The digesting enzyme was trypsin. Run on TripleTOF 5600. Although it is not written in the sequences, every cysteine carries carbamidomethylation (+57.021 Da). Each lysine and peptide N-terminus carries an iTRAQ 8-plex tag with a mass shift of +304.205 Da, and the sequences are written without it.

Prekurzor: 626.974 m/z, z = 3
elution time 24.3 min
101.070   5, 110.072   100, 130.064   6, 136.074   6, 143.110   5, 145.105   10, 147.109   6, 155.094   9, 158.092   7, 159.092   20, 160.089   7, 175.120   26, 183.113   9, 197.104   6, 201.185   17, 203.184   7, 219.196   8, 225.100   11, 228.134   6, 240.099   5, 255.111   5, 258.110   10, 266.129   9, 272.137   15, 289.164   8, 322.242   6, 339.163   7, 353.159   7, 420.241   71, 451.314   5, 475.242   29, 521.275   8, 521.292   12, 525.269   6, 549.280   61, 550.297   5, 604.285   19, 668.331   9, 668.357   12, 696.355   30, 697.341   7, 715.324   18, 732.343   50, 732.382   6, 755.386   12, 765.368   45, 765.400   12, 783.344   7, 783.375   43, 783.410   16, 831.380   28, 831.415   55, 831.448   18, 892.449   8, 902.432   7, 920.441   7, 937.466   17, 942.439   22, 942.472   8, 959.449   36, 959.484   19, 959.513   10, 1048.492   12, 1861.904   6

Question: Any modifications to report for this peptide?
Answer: No modification to report.

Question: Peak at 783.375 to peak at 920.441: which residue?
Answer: The residue matching the gap of 137.066 is histidine (H), residue mass 137.059.

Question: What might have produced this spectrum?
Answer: DEFSHQVQEWNR
Est. probability: 0.99

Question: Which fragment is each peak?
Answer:
immonium Q 101.070
immonium H 110.072
y1-NH3 158.092
immonium W 159.092
y1 175.120
int. SH-CO 197.104
int. SH 225.100
int. QV 228.134
int. QE-H2O 240.099
int. QE 258.110
y2-NH3 272.137
y2 289.164
int. SHQ 353.159
b1 420.241
y3 475.242
a2 521.292
b2 549.280
y4 604.285
a3 668.357
b3 696.355
y5-NH3 715.324
y5 732.343
a4 755.386
b4-H2O 765.368
b4 783.375
y6 831.415
a5 892.449
b5-H2O 902.432
b5 920.441
y7-NH3 942.439
y7 959.484
b6 1048.492

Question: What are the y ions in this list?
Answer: y1, y2, y3, y4, y5, y6 and y7.

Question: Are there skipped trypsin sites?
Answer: No.

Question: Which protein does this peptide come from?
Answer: Transcription elongation factor spt6 (SUPT6H, A0ABI7ZA67), residues 694 to 705.